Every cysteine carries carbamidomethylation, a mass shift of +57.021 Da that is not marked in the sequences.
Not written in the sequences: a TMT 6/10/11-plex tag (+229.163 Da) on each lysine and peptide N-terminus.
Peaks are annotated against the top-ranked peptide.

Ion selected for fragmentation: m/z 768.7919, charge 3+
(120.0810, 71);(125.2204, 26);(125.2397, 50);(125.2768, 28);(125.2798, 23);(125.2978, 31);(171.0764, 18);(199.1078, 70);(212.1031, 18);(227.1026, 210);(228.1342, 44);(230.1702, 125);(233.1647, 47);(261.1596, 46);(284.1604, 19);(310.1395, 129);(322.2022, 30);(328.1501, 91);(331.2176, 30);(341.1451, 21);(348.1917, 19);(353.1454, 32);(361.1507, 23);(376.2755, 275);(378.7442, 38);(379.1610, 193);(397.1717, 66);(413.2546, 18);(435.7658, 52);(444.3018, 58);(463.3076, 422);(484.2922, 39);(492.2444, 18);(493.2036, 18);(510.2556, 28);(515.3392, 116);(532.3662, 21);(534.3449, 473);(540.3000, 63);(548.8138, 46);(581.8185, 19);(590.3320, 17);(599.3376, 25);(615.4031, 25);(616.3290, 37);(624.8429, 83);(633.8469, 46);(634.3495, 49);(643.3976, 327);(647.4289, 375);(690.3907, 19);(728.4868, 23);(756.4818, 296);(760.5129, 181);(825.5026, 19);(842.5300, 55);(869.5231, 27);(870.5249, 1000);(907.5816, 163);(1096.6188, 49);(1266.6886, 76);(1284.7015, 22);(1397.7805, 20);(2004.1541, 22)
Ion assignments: y1 +K at 376.28 | y2 +S at 463.31 | y3 +A at 534.34 | y4 +I at 647.43 | y5 +I at 760.51 | y6 +F at 907.58 | b1 +T at 331.22 | b2 +L at 444.30 | b3 +A at 515.34 | b4 +Q at 643.40 | b5 +L at 756.48 | b6 +N at 870.52 | b8 +PE at 1096.62 | b10 +TS at 1284.70 | b11 +L at 1397.78 | b10-H2O at 1266.69 | a4 at 615.40 | a5 at 728.49 | a6 at 842.53 | internal-PE-CO at 199.11 | internal-NP at 212.10 | internal-PE at 227.10 | internal-LN at 228.13 | internal-LF-CO at 233.16 | internal-LF at 261.16 | internal-PET-H2O at 310.14 | internal-PET at 328.15 | internal-NPE at 341.15 | internal-SLF at 348.19 | immonium F at 120.08 | tag ion at 230.17
Assignment: TLAQLNPETSLFIIASK
Estimated confidence: near certain, 99%
Precursor error: +1.4 ppm
Bonds covered: 14 of 16
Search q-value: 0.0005
From protein: Glucose-6-phosphate isomerase (GPI, A0A8C5ADB6)
Residues: 206-222
Species: Gadus morhua
Neutral mass: 2303.354 Da
Stretches of unproven order: P7-E8, T9-S10

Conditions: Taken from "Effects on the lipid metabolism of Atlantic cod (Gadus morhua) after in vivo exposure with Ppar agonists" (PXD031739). The sample analysed here came from Gadus morhua. Enzyme used for proteolysis: trypsin. For these measurements the instrument was Q Exactive and fragmentation was done by HCD.